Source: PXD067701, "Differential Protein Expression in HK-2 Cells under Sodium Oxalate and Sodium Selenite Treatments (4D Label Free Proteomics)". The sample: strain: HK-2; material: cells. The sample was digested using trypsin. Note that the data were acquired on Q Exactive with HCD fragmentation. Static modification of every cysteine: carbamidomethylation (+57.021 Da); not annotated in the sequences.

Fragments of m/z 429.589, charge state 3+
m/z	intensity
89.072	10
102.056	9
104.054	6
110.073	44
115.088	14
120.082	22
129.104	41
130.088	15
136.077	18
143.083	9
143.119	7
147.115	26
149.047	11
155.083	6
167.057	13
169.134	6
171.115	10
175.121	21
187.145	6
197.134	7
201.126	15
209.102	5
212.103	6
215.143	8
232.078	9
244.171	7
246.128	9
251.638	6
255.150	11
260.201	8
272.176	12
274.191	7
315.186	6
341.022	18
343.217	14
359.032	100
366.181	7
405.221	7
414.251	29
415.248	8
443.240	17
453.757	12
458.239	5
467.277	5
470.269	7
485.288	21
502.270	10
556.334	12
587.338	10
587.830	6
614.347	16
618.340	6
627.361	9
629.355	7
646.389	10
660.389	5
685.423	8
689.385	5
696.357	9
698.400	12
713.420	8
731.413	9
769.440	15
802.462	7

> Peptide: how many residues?
Length: 14 residues.

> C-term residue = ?
R, arginine.

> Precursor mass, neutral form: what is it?
Applying (m/z − 1.00728) × 3 yields 1285.745 Da.

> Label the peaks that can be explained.
175.121 is y1, 272.176 is y2, 343.217 is y3, 414.251 is y4, 485.288 is y5, 556.334 is y6, 627.361 is y7, 698.400 is y8, 769.440 is y9, 453.757 is y10²⁺, 587.338 is y13²⁺, 171.115 is b2, 660.389 is b7, 731.413 is b8, 802.462 is b9, 255.150 is y2-NH3, 713.420 is b8-H2O, 143.119 is a2, 110.073 is imm. H

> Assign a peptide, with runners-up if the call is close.
LGPLHAAAAAAAPR
P(correct): 0.99

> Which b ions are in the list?
b2, b7, b8 and b9.